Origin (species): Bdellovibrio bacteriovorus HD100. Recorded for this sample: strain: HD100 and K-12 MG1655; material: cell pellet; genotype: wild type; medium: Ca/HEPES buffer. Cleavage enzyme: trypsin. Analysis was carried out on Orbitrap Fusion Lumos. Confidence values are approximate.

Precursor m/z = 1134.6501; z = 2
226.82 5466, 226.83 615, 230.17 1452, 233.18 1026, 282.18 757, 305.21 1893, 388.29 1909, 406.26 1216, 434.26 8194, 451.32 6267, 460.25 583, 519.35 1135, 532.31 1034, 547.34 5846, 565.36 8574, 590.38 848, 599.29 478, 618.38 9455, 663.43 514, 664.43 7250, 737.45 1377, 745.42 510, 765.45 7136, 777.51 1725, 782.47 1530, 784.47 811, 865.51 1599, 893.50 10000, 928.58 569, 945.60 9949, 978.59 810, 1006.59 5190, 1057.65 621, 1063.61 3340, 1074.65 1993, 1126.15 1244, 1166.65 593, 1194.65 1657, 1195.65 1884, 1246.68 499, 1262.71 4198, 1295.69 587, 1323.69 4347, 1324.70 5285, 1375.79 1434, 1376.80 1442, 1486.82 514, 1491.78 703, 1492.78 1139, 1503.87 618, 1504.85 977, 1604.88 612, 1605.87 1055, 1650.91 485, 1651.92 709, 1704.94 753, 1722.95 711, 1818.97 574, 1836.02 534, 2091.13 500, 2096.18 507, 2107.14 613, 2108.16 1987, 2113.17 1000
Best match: (+304.21)-ELAFQIGMEPAIVNK(+304.21)
Posterior probability: 99%
PTMs: a TMTpro tag on the N-terminus and a TMTpro tag on K15 | Chemical formula: C91[13C]14H172N20[15N]4O28S | Monoisotopic mass: 2267.2845 Da | Precursor error: +0.5 ppm | Share of listed intensity explained: 83% | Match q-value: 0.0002
Ions assigned:
| m/z | ion |
|---|---|
| 282.18 | int PAI |
| 305.21 | whole tag |
| 406.26 | a1 |
| 434.26 | b1 |
| 451.32 | y1 |
| 460.25 | int LAFQ |
| 519.35 | a2 |
| 547.34 | b2 |
| 565.36 | y2 |
| 590.38 | a3 |
| 618.38 | b3 |
| 664.43 | y3 |
| 737.45 | a4 |
| 765.45 | b4 |
| 777.51 | y4 |
| 865.51 | a5 |
| 893.50 | b5 |
| 928.58 | y6-NH3 |
| 945.60 | y6 |
| 978.59 | a6 |
| 1006.59 | b6 |
| 1063.61 | b7 |
| 1074.65 | y7 |
| 1166.65 | a8 |
| 1194.65 | b8 |
| 1195.65 | b8 isotope |
| 1262.71 | y9 |
| 1295.69 | a9 |
| 1323.69 | b9 |
| 1324.70 | b9 isotope |
| 1375.79 | y10 |
| 1376.80 | y10 isotope |
| 1486.82 | y11-NH3 |
| 1491.78 | b11 |
| 1492.78 | b11 isotope |
| 1604.88 | b12 |
| 1605.87 | b12 isotope |
| 1650.91 | y12 |
| 1651.92 | y12 isotope |
| 1704.94 | y13-NH3 |